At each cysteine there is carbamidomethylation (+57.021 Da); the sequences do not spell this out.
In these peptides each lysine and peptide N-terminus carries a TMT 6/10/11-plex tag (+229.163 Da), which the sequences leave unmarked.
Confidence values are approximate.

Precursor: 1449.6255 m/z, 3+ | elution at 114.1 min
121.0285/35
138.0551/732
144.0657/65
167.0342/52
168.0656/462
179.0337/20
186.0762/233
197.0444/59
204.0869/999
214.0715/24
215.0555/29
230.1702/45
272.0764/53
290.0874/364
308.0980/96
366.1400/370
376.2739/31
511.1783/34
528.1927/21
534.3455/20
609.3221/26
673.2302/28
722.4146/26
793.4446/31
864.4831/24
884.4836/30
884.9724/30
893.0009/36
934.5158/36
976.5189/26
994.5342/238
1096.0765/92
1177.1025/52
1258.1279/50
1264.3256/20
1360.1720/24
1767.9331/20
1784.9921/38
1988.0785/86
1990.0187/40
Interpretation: TFMLAASWN(HexNAc4Hex7NeuGc2)GTK selected as M+1
Probability correct: 0.90
Molecular formula: C172[13C]8H287N23[15N]2O94S
Explained intensity: 88%
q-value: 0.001
Precursor neutral mass: 4345.855 Da (M+1 peak)
Residues the ladder does not order: T1-M3, S7-N9, G10-T11
What each peak is: 204.0869 [oxonium HexNAc]; 138.0551 [oxonium HexNAc fragment]; 168.0656 [oxonium HexNAc-2H2O]; 366.1400 [oxonium HexHexNAc]; 290.0874 [oxonium NeuGc-H2O]; 994.5342 [Y1^2]; 186.0762 [oxonium HexNAc-H2O]; 308.0980 [oxonium NeuGc]; 1096.0765 [Y2^2]; 1988.0785 [Y1]; 144.0657 [oxonium HexNAc fragment]; 1177.1025 [Y3^2]; 1258.1279 [Y4^2]; 230.1702 [cleaved tag]; 1784.9921 [Y0]; 893.0009 [Y0^2]; 376.2739 [y1]; 793.4446 [b5]; 722.4146 [b4]; 609.3221 [b3]; 864.4831 [b6]; 528.1927 [oxonium Hex2HexNAc]; 534.3455 [y3]

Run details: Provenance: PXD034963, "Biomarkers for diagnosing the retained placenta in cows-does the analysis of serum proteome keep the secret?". Sample from Bos taurus. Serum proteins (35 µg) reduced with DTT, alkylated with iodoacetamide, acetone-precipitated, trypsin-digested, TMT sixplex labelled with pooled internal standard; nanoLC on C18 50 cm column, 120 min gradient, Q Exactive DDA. The sample: material: serum; time: 12-24 h after calving; mixed groups: retained placenta and physiologic puerperium samples plus pooled internal standard. Cleaved with trypsin. Instrument used: Q Exactive.